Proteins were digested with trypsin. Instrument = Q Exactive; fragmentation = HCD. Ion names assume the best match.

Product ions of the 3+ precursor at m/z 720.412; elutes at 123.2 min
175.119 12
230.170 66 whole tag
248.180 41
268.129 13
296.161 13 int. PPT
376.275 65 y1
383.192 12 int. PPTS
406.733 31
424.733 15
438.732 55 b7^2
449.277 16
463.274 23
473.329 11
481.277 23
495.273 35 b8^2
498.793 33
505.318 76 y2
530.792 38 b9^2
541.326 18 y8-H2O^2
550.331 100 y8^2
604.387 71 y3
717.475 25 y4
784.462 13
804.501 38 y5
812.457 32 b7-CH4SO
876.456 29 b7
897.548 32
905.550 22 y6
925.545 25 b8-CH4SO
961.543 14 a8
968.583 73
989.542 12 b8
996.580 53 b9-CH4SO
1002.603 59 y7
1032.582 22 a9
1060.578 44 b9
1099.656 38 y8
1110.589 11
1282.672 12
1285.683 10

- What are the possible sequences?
  - [+229.1629]-RSM[+15.9949]GGAAIAPPTSLVEK[+229.1629], 99%

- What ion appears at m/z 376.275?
  The peak at m/z 376.275 belongs to y1, i.e. the last residue (K), charge 1+.